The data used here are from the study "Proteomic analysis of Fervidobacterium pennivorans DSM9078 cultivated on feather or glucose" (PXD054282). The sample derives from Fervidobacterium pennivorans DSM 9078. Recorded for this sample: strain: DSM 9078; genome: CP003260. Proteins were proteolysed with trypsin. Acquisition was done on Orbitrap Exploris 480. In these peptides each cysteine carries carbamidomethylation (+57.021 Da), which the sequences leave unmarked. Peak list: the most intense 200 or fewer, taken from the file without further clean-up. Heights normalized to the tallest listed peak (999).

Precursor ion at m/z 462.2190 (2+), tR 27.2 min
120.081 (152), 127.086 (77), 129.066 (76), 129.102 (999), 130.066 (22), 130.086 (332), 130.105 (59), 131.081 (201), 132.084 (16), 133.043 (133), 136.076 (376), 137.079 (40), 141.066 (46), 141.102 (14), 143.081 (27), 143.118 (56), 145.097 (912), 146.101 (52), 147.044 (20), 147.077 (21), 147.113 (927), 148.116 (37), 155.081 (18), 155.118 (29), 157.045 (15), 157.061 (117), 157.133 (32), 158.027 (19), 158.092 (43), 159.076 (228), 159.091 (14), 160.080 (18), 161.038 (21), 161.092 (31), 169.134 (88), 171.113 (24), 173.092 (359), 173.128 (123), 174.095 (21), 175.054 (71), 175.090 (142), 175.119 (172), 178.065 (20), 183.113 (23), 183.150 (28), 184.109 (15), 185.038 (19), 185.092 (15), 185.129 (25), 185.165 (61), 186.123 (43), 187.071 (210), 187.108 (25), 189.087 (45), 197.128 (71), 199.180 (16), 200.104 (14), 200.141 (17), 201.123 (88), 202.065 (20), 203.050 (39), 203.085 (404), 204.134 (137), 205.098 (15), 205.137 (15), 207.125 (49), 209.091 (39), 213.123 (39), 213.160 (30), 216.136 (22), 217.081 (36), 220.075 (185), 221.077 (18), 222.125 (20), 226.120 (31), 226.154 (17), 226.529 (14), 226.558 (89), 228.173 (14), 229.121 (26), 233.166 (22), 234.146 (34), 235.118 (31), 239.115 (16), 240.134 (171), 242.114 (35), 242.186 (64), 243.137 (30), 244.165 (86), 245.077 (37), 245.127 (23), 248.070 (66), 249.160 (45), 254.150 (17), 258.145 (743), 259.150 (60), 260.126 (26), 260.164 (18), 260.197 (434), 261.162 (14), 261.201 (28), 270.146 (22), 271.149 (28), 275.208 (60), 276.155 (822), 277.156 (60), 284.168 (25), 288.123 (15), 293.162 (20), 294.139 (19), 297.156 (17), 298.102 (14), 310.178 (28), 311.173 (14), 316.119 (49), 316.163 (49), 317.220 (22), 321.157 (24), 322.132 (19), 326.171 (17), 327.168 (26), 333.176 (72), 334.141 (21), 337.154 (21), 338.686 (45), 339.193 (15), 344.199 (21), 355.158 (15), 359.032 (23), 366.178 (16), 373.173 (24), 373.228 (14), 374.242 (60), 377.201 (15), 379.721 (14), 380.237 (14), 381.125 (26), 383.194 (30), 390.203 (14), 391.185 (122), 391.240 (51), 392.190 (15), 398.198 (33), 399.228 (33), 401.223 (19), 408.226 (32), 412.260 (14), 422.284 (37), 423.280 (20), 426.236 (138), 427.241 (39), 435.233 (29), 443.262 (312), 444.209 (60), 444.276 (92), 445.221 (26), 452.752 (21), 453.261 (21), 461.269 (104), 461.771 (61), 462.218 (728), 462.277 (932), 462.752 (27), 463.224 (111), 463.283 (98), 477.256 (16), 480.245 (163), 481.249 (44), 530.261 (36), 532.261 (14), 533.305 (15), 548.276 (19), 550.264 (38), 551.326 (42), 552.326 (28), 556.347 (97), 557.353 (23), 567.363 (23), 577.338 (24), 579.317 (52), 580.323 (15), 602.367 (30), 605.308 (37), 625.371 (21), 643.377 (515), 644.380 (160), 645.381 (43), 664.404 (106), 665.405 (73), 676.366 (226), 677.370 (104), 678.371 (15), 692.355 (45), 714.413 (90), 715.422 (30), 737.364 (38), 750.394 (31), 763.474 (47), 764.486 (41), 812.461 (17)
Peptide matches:
#1 CSPVFGEK, secure
Chemical formula: C40H62N10O13S | Calculated monoisotopic mass: 922.4219 Da | Precursor error: +1.7 ppm | Cleavages seen: 6 of 7 | From protein: Periplasmic component of amino acid ABC-type transporter/signal transduction system (Ferpe_1931, H9UEN7) | Position in protein: 432-439 | Protein's organism: Fervidobacterium pennivorans | Order not fixed by the main ion series: C1-S2
Explained peaks:
147.11  y1
276.16  y2
333.18  y3
480.25  y4
579.32  y5
676.37  y6
338.69  y6²⁺
248.07  b2
129.10  y1-H2O
130.09  y1-NH3
258.15  y2-H2O
133.04  a1
220.08  a2
462.22  prec²⁺
334.14  int. FGE
344.20  int. PVF
530.26  int. PVFGE
120.08  imm(F)
130.11  y1-H2O+i
148.12  y1+i
221.08  a2+i
259.15  y2-H2O+i
277.16  y2+i
481.25  y4+i
580.32  y5+i
677.37  y6+i
678.37  y6+2i